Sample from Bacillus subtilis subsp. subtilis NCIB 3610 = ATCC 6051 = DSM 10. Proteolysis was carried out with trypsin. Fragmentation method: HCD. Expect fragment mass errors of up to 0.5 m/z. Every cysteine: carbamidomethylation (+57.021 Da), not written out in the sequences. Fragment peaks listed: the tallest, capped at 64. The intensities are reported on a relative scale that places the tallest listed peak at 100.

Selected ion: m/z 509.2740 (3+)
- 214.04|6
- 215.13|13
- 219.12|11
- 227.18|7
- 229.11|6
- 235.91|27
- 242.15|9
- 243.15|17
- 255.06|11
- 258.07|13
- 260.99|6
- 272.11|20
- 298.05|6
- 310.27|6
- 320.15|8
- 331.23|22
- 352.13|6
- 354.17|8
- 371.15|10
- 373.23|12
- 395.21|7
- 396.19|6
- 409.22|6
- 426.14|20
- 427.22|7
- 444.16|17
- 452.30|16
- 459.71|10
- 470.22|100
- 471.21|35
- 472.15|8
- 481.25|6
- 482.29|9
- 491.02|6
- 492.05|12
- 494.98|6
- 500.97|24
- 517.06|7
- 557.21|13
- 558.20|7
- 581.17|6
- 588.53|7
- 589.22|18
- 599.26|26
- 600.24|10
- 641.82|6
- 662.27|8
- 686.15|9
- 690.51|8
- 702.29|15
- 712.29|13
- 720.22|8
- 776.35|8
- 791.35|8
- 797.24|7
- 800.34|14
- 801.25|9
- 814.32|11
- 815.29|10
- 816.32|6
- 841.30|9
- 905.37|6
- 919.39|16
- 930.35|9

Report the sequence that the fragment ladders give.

The precursor at m/z 509.2740, charge 3+, has a neutral mass of 1524.800 Da.

Reading from the C-terminal end, the y series starts at water plus a proton (19.018):
y2 272.11: +253.09 = a gap (could be P + R, in either order)
y3 373.23: +101.12 = T
y4 470.22: +96.99 = P
y5 599.26: +129.04 = E
y6 712.29: +113.03 = L/I
y7 841.30: +129.01 = E
Last y ion to MH+: 684.51 = an unresolved gap

b ladder as read from the N-terminus, with a proton (1.007) as the base:
b 331.23: +330.22 = an unresolved gap
b 444.16: +112.93 = L/I
b 557.21: +113.05 = L/I
b 814.32: +257.11 = a gap (could be A + W, or C(+57.02) + P, or E + K/Q, or R + T, in either order)

Between the cleavages of b 557.21 and y 841.30, by the precursor mass: 128.30 = K/Q

Sequence with mass gaps: [330.22]LL(K/Q)ELEPT[253.09]. L is written for L/I.

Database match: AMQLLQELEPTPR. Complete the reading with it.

330.22 = AMQ (calculated 330.136)
253.09 = PR (calculated 253.154)
Its calculated mass is 1524.797 Da, and the precursor gives 1524.800.

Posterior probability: 99%
Peaks accounted for: 272.11 -> y2, 373.23 -> y3, 470.22 -> y4, 599.26 -> y5, 712.29 -> y6, 841.30 -> y7, 662.27 -> y11²⁺, 331.23 -> b3, 444.16 -> b4, 557.21 -> b5, 814.32 -> b7, 255.06 -> y2-NH3, 581.17 -> y5-H2O, 426.14 -> b4-H2O, 471.21 -> y4 iso1, 600.24 -> y5 iso1